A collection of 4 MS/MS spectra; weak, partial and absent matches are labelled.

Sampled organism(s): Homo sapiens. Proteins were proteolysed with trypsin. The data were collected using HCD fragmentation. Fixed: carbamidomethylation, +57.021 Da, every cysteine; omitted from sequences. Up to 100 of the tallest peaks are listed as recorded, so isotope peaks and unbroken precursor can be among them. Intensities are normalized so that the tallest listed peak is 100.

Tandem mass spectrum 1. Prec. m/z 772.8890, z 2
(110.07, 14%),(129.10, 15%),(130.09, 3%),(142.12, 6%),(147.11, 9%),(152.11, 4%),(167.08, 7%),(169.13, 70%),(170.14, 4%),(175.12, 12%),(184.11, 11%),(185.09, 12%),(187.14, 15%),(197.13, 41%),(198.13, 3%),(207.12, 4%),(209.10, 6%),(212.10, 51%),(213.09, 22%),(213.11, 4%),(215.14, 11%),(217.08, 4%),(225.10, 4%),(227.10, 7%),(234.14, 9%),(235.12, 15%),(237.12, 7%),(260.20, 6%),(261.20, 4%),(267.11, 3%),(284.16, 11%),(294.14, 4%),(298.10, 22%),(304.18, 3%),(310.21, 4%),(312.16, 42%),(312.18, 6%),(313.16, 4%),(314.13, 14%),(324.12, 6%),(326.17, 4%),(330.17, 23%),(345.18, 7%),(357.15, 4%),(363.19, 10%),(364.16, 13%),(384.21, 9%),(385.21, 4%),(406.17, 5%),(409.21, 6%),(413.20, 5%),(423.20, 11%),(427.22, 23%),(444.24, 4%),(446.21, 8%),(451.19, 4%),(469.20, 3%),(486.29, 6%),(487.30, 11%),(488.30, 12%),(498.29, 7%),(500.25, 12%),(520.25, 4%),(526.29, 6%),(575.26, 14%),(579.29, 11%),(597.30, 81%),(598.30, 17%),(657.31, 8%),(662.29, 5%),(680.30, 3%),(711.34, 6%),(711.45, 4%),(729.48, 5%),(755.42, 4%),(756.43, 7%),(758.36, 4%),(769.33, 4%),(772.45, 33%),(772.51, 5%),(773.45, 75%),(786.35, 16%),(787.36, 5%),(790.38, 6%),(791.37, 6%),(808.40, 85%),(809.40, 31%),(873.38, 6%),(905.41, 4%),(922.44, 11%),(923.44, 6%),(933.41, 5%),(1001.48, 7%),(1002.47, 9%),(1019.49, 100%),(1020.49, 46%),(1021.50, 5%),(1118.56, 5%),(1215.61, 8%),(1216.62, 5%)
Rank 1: LTDPVPNPNPHESK (secure, 99%)
Bond coverage: 12 of 13
Interpreted peaks:
110.07	H immonium
129.10	y1-H2O
130.09	y1-NH3
147.11	y1
184.11	PN-CO internal
185.09	DP-CO internal
187.14	a2
197.13	b2-H2O
198.13	b2-H2O+i
207.12	PH-CO internal
212.10	PN internal
213.09	DP internal
213.11	PN internal+i
215.14	b2
217.08	TD internal
234.14	y2
235.12	PH internal
267.11	HE internal
312.16	b3-H2O
313.16	b3-H2O+i
314.13	TDP internal
330.17	b3
345.18	y3-H2O
363.19	y3
364.16	PHE internal
409.21	b4-H2O
413.20	TDPV internal
423.20	PNPN internal
427.22	b4
446.21	PNPH internal
451.19	PHES internal
498.29	a5
500.25	y4
520.25	PNPNP internal
526.29	b5
575.26	PNPHE internal
579.29	y5-H2O
597.30	y5
598.30	y5+i
657.31	y12-NH3^2
662.29	PNPHES internal
711.34	y6
790.38	y7-H2O
791.37	y7-NH3
808.40	y7
809.40	y7+i
905.41	y8-NH3
922.44	y8
923.44	y8+i
1001.48	y9-H2O
1002.47	y9-NH3
1019.49	y9
1020.49	y9+i
1021.50	y9+2i
1118.56	y10
1215.61	y11
1216.62	y11+i

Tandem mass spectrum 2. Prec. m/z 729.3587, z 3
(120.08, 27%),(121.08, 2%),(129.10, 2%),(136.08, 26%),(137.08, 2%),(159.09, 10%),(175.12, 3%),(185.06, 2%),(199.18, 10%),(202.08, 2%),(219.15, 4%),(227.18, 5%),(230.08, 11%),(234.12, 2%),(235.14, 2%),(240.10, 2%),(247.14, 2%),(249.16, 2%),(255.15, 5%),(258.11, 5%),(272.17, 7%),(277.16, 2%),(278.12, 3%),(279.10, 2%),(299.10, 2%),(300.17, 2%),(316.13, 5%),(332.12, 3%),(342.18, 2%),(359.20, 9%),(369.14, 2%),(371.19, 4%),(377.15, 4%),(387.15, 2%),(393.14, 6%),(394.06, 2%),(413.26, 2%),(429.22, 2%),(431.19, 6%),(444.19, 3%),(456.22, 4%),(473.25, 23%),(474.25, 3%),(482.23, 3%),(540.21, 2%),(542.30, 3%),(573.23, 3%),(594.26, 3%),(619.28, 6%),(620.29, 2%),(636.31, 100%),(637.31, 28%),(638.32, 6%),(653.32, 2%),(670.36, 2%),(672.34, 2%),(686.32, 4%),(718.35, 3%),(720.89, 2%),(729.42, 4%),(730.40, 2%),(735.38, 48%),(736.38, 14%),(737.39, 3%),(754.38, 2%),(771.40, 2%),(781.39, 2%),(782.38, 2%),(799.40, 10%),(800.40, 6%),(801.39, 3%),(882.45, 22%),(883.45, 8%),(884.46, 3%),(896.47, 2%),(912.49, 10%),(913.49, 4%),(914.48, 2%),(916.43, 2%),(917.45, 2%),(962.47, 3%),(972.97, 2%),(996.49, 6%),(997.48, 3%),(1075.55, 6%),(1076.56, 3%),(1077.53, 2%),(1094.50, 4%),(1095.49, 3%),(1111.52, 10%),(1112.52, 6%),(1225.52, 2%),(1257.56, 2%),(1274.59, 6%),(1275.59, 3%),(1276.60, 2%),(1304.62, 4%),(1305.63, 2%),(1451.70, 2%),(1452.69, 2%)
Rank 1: LLWEQELYN[Deamidated]NFVYNSPR (favoured, 70%); or LLWEQELYNN[Deamidated]FVYNSPR (outside chance, 30%)
Interpreted peaks (first sequence):
120.08	F immonium
121.08	F immonium+i
136.08	Y immonium
137.08	Y immonium+i
159.09	W immonium
175.12	y1
199.18	a2
202.08	NS internal
219.15	FV-CO internal
227.18	b2
230.08	N[Deamidated]N internal
240.10	EQ-H2O internal
247.14	FV internal
249.16	LY-CO internal
255.15	y2-NH3
258.11	EQ internal
272.17	y2
277.16	LY internal
278.12	YN internal
279.10	YN[Deamidated] internal
300.17	LW internal
316.13	WE internal
342.18	y3-NH3
359.20	y3
369.14	EQE-H2O internal
371.19	QEL internal
377.15	N[Deamidated]NF internal
387.15	EQE internal
393.14	YN[Deamidated]N internal
413.26	b3
429.22	LWE internal
444.19	WEQ internal
456.22	y4-NH3
473.25	y4
474.25	y4+i
540.21	YN[Deamidated]NF internal
542.30	b4
619.28	y5-NH3
620.29	y5-NH3+i
636.31	y5
637.31	y5+i
638.32	y5+2i
670.36	b5
718.35	y6-NH3
735.38	y6
736.38	y6+i
737.39	y6+2i
771.40	a6
781.39	b6-H2O
782.38	b6-NH3
799.40	b6
800.40	b6+i
882.45	y7
883.45	y7+i
884.46	y7+2i
912.49	b7
913.49	b7+i
996.49	y8
1075.55	b8
1076.56	b8+i
1094.50	y9-NH3
1111.52	y9
1112.52	y9+i
1257.56	y10-NH3
1274.59	y10
1275.59	y10+i
1276.60	y10+2i
1304.62	b10
1305.63	b10+i
1451.70	b11
1452.69	b11+i

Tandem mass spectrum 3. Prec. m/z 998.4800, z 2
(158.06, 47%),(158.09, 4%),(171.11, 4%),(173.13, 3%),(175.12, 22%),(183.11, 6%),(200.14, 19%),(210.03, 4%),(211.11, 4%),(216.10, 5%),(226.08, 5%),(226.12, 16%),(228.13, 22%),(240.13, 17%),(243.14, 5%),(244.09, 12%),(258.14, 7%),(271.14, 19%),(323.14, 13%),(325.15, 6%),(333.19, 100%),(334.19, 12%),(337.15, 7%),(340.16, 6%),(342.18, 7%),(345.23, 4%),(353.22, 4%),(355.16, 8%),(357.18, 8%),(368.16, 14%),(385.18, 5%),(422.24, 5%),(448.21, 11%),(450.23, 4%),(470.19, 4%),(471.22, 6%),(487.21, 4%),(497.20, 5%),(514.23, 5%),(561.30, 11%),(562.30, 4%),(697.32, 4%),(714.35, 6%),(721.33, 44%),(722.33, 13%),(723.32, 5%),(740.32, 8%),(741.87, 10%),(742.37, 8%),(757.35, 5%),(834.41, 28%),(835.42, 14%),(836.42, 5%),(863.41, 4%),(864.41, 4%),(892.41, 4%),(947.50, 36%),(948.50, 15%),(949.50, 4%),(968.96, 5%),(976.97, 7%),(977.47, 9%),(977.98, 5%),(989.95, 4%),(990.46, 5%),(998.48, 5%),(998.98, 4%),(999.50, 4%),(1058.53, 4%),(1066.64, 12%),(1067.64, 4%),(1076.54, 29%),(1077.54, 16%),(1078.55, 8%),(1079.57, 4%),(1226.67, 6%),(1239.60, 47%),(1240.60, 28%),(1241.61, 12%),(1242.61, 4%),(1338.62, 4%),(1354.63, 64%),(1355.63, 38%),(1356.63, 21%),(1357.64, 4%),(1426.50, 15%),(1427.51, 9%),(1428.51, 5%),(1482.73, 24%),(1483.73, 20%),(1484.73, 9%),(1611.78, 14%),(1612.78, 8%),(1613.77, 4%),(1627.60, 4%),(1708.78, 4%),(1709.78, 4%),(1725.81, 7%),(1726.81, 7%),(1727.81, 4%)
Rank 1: [Carbamyl]-NLNEKDYELLCLDGTR (secure, 99%)
Bond coverage: 14 of 15
Interpreted peaks:
158.06	b1
158.09	y1-NH3
175.12	y1
200.14	LN-CO internal
216.10	NE-CO internal
226.08	NE-H2O internal
228.13	LN internal
240.13	EK-H2O internal
243.14	a2
244.09	NE internal
258.14	EK internal
271.14	b2
333.19	y3
334.19	y3+i
357.18	LNE internal
368.16	b3-NH3
385.18	b3
448.21	y4
487.21	NEKD internal
497.20	b4-NH3
514.23	b4
561.30	y5
562.30	y5+i
721.33	y6
722.33	y6+i
740.32	b6-NH3
741.87	y12^2
742.37	y12^2+i
757.35	b6
834.41	y7
835.42	y7+i
836.42	y7+2i
863.41	y14^2
947.50	y8
948.50	y8+i
998.48	parent^2
998.98	parent^2+i
1058.53	y9-H2O
1076.54	y9
1077.54	y9+i
1078.55	y9+2i
1239.60	y10
1240.60	y10+i
1241.61	y10+2i
1242.61	y10+3i
1354.63	y11
1355.63	y11+i
1356.63	y11+2i
1357.64	y11+3i
1482.73	y12
1483.73	y12+i
1484.73	y12+2i
1611.78	y13
1612.78	y13+i
1613.77	y13+2i
1708.78	y14-NH3
1709.78	y14-NH3+i
1725.81	y14
1726.81	y14+i
1727.81	y14+2i

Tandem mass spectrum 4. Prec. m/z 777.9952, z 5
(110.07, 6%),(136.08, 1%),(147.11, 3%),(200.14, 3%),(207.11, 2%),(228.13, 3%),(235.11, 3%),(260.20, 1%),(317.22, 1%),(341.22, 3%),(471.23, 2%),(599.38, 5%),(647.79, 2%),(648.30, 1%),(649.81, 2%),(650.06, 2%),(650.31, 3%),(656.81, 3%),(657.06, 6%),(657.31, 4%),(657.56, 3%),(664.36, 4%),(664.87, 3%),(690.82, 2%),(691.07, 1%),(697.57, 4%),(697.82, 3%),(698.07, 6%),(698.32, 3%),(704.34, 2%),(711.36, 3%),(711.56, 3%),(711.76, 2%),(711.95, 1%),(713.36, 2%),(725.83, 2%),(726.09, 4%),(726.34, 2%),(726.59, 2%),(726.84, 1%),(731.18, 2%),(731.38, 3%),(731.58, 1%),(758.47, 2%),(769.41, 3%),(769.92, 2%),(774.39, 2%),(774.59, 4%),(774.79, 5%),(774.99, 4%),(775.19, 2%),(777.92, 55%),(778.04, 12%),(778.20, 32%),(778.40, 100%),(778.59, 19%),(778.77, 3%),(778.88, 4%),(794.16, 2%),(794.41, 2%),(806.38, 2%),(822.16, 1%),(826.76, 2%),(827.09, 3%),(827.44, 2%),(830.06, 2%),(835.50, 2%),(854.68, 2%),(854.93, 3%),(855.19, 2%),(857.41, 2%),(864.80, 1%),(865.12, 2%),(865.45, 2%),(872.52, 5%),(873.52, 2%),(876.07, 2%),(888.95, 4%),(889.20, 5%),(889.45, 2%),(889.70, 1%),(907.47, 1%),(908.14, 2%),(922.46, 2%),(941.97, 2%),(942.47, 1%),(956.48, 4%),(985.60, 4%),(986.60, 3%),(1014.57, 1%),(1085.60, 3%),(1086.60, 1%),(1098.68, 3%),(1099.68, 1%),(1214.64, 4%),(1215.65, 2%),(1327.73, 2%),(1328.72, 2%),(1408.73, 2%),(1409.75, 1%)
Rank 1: SFVHLEPMSHELPCGHTQ[Deamidated]TVQAHYILNGGTLLGLK (outside chance, 35%); or SFVHLEPMSHELPCGHTQTVQ[Deamidated]AHYILNGGTLLGLK (outside chance, 35%); or SFVHLEPMSHELPCGHTQTVQAHYILNGGTLLGLK as its M+1 isotope (outside chance, 30%)
Interpreted peaks (first sequence):
110.07	H immonium
136.08	Y immonium
147.11	y1
207.11	a2
235.11	b2
260.20	y2
317.22	y3
341.22	ILN internal
471.23	b4
647.79	b11^2
648.30	b11^2+i
704.34	b12^2
711.36	y32^5
711.56	y32^5+i
711.76	y32^5+2i
711.95	y32^5+3i
713.36	b6
731.18	y33^5
731.38	y33^5+i
731.58	y33^5+2i
758.47	y8
774.39	parent-H2O^5
774.59	parent-NH3^5
774.79	parent-NH3^5+i
774.99	parent-NH3^5+2i
775.19	parent-NH3^5+3i
806.38	b21^3
830.06	b22^3
864.80	y24^3
872.52	y9
873.52	y9+i
985.60	y10
986.60	y10+i
1014.57	y19^2
1098.68	y11
1099.68	y11+i